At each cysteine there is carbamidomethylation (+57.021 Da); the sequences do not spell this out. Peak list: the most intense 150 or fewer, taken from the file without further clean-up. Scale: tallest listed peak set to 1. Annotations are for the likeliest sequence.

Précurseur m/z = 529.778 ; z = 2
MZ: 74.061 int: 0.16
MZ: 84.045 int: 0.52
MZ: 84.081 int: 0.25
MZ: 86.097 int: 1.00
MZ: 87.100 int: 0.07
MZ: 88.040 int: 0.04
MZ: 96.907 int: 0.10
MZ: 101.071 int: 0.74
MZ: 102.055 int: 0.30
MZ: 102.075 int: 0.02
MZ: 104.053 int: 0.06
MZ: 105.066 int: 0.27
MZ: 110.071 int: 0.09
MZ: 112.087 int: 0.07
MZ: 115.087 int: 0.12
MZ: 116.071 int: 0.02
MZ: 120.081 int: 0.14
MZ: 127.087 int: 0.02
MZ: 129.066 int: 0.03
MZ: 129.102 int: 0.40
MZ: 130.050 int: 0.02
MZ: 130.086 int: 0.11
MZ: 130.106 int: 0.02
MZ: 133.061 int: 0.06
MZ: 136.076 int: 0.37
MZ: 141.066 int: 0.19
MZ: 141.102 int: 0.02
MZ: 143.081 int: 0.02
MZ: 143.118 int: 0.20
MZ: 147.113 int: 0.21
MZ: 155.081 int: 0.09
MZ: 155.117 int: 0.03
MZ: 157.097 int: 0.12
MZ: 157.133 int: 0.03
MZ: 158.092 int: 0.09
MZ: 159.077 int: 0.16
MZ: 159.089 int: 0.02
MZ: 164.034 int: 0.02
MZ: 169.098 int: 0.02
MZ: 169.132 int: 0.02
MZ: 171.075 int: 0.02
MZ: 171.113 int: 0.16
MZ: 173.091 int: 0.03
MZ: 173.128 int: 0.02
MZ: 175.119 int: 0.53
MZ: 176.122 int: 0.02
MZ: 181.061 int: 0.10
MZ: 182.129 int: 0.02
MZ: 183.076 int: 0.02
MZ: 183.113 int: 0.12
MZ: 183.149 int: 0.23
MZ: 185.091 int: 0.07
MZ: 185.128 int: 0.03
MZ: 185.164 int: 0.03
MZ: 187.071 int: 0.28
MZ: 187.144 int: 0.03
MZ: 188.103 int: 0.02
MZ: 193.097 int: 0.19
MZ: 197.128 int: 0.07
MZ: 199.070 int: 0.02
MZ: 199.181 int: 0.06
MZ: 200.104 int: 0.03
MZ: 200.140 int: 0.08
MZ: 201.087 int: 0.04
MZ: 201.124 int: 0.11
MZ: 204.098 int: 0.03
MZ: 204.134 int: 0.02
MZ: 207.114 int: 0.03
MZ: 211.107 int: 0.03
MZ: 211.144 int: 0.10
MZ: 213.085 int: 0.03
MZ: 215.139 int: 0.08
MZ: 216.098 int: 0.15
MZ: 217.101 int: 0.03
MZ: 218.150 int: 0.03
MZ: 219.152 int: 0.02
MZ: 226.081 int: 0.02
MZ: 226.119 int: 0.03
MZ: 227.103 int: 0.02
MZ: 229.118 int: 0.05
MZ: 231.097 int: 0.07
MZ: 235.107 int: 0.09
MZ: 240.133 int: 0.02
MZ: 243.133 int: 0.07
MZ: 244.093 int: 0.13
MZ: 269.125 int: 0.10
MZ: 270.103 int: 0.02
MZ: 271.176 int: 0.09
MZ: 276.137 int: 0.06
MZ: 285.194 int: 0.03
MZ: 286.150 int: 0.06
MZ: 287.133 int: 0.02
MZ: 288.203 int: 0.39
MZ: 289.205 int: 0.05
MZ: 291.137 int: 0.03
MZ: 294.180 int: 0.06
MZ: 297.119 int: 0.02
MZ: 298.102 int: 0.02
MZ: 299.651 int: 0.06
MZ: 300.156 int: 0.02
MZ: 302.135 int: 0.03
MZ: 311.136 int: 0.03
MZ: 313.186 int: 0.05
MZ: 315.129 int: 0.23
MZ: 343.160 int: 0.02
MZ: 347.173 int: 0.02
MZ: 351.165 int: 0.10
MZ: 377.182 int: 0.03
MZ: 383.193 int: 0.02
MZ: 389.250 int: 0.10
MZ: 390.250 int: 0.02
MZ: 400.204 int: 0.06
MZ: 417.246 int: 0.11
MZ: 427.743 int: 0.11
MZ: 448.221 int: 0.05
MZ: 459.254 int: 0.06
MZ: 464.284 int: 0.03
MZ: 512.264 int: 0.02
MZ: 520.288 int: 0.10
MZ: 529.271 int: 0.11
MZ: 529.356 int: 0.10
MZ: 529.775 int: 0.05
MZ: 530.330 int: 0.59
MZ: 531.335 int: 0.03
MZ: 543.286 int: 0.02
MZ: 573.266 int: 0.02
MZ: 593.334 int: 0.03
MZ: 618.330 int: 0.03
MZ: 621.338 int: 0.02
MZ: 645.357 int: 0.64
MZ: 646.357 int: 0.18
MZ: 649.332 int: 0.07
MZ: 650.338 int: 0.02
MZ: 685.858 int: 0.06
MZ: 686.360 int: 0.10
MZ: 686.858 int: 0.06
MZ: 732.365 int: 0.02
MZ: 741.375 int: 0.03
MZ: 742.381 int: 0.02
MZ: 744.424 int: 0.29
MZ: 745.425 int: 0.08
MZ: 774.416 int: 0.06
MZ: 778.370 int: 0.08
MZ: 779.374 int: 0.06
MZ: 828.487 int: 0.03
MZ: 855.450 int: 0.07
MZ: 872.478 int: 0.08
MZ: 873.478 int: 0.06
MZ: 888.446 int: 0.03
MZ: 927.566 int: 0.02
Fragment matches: [(175.119, "y(1) +R"), (288.203, "y(2) +I"), (417.246, "y(3) +E"), (645.357, "y(5) +DL"), (744.424, "y(6) +V"), (872.478, "y(7) +Q"), (187.071, "b(2) +AD"), (315.129, "b(3) +Q"), (158.092, "y(1)-NH3"), (271.176, "y(2)-NH3"), (855.450, "y(7)-NH3"), (427.743, "y(7)-H2O^2"), (297.119, "b(3)-H2O"), (298.102, "b(3)-NH3"), (159.077, "a(2)"), (287.133, "a(3)"), (529.775, "prec^2"), (343.160, "int DQV"), (84.045, "immonium E-H2O"), (86.097, "immonium L/I"), (88.040, "immonium D"), (101.071, "immonium Q"), (102.055, "immonium E"), (112.087, "immonium R-NH3"), (87.100, "immonium L/I iso1"), (102.075, "immonium Q iso1"), (176.122, "y(1) iso1"), (289.205, "y(2) iso1"), (646.357, "y(5) iso1"), (745.425, "y(6) iso1"), (873.478, "y(7) iso1")]
Putative peptide: ADQVDLEIR
How sure: confident
Formula: C44H75N13O17
Monoisotopic mass: 1057.5404 Da
Cleavages seen: 6 of 8
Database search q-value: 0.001
Order not fixed by the main ion series: A1-D2, D5-L6

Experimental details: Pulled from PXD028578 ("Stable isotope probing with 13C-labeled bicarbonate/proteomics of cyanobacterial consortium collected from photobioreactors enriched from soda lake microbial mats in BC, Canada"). Cell pellets lysed in SDT buffer with bead beating and heating; FASP tryptic digestion; nanoLC on 50 cm PepMap C18 column, 260 min gradient, Q Exactive Plus Orbitrap; 13C/12C of peptides by Calis-p. Enzyme: trypsin. How were the ions fragmented? By HCD.